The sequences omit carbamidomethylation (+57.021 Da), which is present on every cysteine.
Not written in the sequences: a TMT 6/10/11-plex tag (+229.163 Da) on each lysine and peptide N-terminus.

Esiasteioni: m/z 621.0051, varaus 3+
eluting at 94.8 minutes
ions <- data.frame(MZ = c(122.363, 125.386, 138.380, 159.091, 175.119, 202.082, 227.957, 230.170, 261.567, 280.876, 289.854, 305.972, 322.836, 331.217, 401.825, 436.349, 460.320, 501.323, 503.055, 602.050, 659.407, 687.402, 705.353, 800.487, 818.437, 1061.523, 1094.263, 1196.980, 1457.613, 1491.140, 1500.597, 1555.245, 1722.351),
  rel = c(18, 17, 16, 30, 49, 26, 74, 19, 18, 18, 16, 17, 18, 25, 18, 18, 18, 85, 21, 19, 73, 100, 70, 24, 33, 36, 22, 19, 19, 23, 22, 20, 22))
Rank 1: TLGWLGGELSNLTDR (high, 99%)
Mods: only the fixed ones; Error: -0.5 ppm; Intensity explained: 56%; Protein: Short stop, isoform H (shot, A1Z9J3); Order taken from the database: L2-G3, G6-E8, S10-D14
Peak identities: 159.09 [Imm-W], 175.12 [y1], 202.08 [int. SN], 230.17 [whole tag], 331.22 [b1], 501.32 [b3], 659.41 [a4], 687.40 [b4], 705.35 [y6], 800.49 [b5], 818.44 [y7], 1061.52 [y10]

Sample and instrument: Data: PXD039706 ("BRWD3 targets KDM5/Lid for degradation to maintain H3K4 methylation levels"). The sample under study is from Drosophila melanogaster. Recorded for this sample: material: embryos; time: 18-24 h after egg laying; extract: anti-HA immunoprecipitation; mixed conditions: BRWD3-HA IP and Oregon-R control IP, 3 replicates each. Digestion was done with trypsin. Tandem mass spectra were obtained on Orbitrap Fusion by means of HCD fragmentation.